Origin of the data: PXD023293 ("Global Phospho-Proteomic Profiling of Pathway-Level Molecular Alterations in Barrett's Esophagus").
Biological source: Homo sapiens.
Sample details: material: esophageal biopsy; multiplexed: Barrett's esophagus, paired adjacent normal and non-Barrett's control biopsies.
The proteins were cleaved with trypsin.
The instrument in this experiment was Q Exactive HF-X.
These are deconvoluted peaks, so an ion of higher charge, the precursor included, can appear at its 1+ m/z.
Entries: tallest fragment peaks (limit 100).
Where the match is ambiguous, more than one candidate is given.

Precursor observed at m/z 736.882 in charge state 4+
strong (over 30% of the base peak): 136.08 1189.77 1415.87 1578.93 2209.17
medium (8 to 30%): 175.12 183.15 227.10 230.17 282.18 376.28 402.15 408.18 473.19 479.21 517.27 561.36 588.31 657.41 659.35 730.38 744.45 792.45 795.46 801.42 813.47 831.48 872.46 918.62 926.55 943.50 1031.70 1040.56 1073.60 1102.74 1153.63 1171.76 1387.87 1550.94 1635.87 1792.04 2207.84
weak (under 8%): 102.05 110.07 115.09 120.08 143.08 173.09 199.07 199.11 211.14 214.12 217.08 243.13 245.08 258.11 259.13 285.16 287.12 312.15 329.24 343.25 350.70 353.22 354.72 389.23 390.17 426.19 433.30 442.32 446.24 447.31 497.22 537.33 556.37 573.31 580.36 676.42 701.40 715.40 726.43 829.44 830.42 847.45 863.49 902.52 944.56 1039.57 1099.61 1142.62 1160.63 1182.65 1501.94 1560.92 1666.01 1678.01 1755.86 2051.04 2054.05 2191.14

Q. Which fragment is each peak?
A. 175.12 (y(1)) | 446.24 (y(4)) | 517.27 (y(5)) | 588.31 (y(6)) | 659.35 (y(7)) | 730.38 (y(8)) | 801.42 (y(9)) | 872.46 (y(10)) | 943.50 (y(11)) | 1153.63 (y(13)) | 329.24 (b(1)) | 442.32 (b(2)) | 556.37 (b(3)) | 657.41 (b(4)) | 744.45 (b(5)) | 831.48 (b(6)) | 944.56 (b(7)) | 1073.60 (b(8)) | 1160.63 (b(9)) | 726.43 (b(5)-H2O) | 813.47 (b(6)-H2O) | 926.55 (b(7)-H2O) | 1142.62 (b(9)-H2O) | 214.12 (internal AAA) | 258.11 (internal EAG) | 282.18 (internal PLA) | 285.16 (internal AAAA) | 353.22 (internal PLAA) | 102.05 (imm E) | 230.17 (intact tag)

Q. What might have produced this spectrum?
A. [TMT6plex]-VLNTSSLESATDEAGSPLAAAAAAAAAER
Assignment confidence: 99%
Close rivals: -

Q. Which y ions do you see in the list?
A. y1, y4, y5, y6, y7, y8, y9, y10, y11 and y13.